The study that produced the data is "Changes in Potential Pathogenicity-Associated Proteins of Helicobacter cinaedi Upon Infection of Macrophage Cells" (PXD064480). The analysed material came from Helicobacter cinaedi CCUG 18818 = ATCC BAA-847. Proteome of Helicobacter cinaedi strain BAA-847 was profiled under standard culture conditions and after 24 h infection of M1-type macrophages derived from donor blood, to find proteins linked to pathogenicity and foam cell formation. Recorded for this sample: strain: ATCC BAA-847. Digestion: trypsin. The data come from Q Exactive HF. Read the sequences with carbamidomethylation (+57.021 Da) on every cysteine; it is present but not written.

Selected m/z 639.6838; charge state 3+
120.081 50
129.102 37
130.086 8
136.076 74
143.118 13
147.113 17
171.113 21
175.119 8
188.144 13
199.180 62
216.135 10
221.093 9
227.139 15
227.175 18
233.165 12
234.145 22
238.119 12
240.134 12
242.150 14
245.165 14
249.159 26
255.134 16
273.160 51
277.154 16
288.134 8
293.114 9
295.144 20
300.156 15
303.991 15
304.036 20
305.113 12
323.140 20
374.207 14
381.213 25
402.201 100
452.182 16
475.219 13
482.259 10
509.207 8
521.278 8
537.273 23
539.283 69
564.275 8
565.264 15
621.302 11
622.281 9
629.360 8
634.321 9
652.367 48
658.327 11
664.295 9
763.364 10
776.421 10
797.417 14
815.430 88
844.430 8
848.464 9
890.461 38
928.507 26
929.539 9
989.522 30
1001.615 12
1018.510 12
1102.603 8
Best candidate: LIEKYENVIYLGTFSK
Estimated confidence: 99%
Next best: none in contention
Modified residues: none; Elemental formula: C91H141N19O26; Monoisotopic mass: 1916.0295 Da; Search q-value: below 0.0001; Source protein: Histidinol-phosphate aminotransferase (hisC, A0AAI8MHI2); Protein positions: 230-245
Peaks accounted for: F immonium 120.081, y1-H2O 129.102, y1-NH3 130.086, Y immonium 136.076, LG-CO internal 143.118, y1 147.113, LG internal 171.113, a2 199.180, y2-H2O 216.135, b2 227.175, y2 234.145, IY-CO internal 249.159, IY internal 277.154, YE internal 293.114, y3 381.213, y4 482.259, y5-H2O 521.278, y5 539.283, b5-H2O 629.360, y6 652.367, b6 776.421, y7-H2O 797.417, y7 815.430, b7 890.461, y8 928.507, b8 989.522, b9 1102.603